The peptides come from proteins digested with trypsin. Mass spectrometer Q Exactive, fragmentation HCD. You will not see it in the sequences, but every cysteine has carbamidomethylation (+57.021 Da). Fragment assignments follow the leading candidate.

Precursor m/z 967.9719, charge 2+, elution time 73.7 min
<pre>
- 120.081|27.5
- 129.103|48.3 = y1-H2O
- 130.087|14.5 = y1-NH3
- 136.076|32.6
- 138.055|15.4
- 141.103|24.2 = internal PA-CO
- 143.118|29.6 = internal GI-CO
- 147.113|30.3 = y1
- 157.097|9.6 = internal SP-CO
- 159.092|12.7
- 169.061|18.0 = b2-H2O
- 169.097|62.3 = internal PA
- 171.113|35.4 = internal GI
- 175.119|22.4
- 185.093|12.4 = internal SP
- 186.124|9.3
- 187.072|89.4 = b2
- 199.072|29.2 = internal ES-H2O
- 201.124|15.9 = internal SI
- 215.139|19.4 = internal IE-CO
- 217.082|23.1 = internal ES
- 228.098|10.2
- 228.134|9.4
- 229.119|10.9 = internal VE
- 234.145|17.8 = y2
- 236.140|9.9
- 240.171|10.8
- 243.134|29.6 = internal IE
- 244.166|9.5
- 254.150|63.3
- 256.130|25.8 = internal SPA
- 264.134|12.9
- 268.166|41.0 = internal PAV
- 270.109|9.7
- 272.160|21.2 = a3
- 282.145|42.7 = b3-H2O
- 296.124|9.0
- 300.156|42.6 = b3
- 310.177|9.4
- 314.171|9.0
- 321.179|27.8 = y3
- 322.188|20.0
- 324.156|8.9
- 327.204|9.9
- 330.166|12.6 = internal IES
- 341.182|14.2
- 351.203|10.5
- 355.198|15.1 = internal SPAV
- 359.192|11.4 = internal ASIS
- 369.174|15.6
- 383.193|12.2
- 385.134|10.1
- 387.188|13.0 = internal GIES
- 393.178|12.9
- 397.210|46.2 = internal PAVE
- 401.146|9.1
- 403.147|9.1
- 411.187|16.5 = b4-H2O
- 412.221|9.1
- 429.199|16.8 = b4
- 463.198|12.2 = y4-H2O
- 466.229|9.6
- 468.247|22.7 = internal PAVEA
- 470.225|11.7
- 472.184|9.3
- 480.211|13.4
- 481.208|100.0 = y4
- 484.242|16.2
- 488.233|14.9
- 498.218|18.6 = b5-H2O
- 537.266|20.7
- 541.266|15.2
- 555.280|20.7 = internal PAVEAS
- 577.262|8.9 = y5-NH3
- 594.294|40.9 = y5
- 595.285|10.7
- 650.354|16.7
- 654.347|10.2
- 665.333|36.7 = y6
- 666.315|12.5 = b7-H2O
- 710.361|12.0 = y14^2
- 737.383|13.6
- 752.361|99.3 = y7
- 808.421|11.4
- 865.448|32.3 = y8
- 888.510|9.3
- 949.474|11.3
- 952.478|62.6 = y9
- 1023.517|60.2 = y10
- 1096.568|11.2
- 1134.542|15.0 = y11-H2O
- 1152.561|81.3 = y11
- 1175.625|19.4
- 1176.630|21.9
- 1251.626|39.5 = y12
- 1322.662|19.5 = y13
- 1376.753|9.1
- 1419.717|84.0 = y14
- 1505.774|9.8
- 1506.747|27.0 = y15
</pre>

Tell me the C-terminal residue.
K (lysine).

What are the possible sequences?
EGIESPAVEASISAICSSK (prob. 99%)